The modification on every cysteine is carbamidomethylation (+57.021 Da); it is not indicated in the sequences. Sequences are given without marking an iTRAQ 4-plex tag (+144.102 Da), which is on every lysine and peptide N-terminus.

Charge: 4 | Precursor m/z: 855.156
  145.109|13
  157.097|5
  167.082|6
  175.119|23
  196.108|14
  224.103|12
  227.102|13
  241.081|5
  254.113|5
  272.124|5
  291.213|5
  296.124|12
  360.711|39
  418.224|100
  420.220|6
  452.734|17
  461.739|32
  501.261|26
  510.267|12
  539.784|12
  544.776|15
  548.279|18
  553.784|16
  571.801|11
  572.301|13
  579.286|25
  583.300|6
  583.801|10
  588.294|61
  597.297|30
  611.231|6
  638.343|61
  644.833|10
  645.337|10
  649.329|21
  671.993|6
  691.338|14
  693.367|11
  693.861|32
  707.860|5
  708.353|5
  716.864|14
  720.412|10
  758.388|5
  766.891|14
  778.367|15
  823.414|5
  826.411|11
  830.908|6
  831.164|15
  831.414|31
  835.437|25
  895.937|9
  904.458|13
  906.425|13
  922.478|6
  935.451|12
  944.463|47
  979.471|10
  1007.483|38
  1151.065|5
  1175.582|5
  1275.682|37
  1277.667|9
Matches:
* STKDDSPSSLGS(ph)PEEEQPKQETGASASR [very likely, 85%]
* STKDDSPSS(ph)LGSPEEEQPKQETGASASR [long shot, 5%]
* STKDDSPS(ph)SLGSPEEEQPKQETGASASR [long shot, 5%]
These differ only in where the modification sits.
Modifications: phosphorylation on S12; Chemical formula: C128[13C]9H226N38[15N]3O58P; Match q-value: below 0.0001; Species: Mus musculus; Observed mass: 3416.595 Da
Explained peaks for the leading candidate: 175.12 y1, 420.22 y4, 548.28 y6, 649.33 y7, 778.37 y8, 906.43 y9, 1275.68 y11, 638.34 y11^2, 766.89 y13^2, 831.41 y14^2, 895.94 y15^2, 944.46 y16^2, 720.41 b4, 360.71 b4^2, 835.44 b5, 418.22 b5^2, 922.48 b6, 461.74 b6^2, 510.27 b7^2, 553.78 b8^2, 597.30 b9^2, 693.37 y12-18^2, 693.86 y12-17^2, 758.39 y13-17^2, 935.45 y16-18^2, 1007.48 y18-98^2, 1151.07 y21-98^2, 904.46 b6-18, 452.73 b6-18^2, 501.26 b7-18^2, 544.78 b8-18^2, 1175.58 b9-18, 588.29 b9-18^2, 644.83 b10-18^2, 716.86 b12-98^2, 227.10 PE internal, 254.11 SPS-18 internal, 272.12 SPS internal, 145.11 cleaved tag, 645.34 b10-18^2 13C

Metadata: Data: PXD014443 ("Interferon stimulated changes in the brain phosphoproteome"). Sample: Mus musculus. The sample: material: primary astrocytes; extract: singly phosphorylated peptides; fraction: 2. Proteins were subjected to digestion with trypsin. Instrument: Q Exactive.